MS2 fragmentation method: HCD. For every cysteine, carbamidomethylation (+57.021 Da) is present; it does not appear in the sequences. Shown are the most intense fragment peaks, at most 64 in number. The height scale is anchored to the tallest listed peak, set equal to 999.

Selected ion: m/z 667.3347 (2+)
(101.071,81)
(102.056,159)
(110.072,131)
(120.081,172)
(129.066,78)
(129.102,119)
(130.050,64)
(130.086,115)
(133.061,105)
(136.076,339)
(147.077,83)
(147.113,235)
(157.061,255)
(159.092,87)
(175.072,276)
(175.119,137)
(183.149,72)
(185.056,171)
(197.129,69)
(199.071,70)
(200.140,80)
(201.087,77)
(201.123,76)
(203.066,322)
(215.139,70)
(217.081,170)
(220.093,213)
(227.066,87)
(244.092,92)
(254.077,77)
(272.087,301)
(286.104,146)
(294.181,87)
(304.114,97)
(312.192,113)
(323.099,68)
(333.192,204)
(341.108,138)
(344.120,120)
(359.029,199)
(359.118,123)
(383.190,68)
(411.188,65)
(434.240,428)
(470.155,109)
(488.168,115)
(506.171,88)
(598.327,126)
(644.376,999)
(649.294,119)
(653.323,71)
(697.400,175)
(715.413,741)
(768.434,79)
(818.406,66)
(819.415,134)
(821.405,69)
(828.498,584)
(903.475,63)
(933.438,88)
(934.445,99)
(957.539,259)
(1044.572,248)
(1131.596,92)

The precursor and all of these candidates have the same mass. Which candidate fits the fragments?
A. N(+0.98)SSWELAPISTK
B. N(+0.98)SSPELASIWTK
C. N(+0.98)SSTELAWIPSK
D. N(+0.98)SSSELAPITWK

Answer: D (N(+0.98)SSSELAPITWK). Per candidate, the matched b and y ions number 4 for A, 5 for B, 4 for C and 11 for D.

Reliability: confident
Assignments: imm. E (102.056); y1-H2O (129.102); y1-NH3 (130.086); y1 (147.113); imm. W (159.092); a2 (175.072); b2-H2O (185.056); IT-H2O internal (197.129); SE-H2O internal (199.071); b2 (203.066); IT internal (215.139); SE internal (217.081); b3-H2O (272.087); SSE-H2O internal (286.104); PIT-H2O internal (294.181); SSE internal (304.114); PIT internal (312.192); y2 (333.192); b4-H2O (359.118); y3 (434.240); b5 (506.171); y5 (644.376); y6-H2O (697.400); y6 (715.413); y7 (828.498); y8 (957.539); y9 (1044.572); y10 (1131.596)